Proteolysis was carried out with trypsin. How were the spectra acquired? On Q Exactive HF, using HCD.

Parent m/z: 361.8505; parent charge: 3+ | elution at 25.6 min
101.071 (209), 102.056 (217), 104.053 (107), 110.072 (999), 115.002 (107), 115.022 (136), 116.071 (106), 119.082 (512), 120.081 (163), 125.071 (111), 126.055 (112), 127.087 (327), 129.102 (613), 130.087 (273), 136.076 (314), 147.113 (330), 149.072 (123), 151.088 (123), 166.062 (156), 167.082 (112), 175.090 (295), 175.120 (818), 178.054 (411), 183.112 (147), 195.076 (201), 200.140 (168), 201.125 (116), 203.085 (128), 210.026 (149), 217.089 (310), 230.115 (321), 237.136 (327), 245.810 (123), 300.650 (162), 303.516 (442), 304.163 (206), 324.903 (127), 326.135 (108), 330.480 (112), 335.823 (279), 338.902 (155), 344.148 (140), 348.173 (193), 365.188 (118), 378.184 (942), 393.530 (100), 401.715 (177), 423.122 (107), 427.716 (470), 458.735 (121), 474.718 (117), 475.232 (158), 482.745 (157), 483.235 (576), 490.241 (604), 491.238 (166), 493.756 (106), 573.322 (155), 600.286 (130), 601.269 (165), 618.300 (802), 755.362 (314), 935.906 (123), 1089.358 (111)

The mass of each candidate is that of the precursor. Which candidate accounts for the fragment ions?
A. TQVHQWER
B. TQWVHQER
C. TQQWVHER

The answer is TQVHQWER, option A.

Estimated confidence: very strong, 99%
Explained peaks: 110.072 = Imm-H | 378.184 = y5++ | 175.120 = y1 | 618.300 = y4 | 490.241 = y3 | 483.235 = y7-NH3++ | 427.716 = y6++ | 237.136 = internal VH | 230.115 = b2 | 755.362 = y5 | 102.056 = Imm-E | 101.071 = Imm-Q | 304.163 = y2 | 300.650 = y4-H2O++ | 482.745 = y7-H2O++ | 600.286 = y4-H2O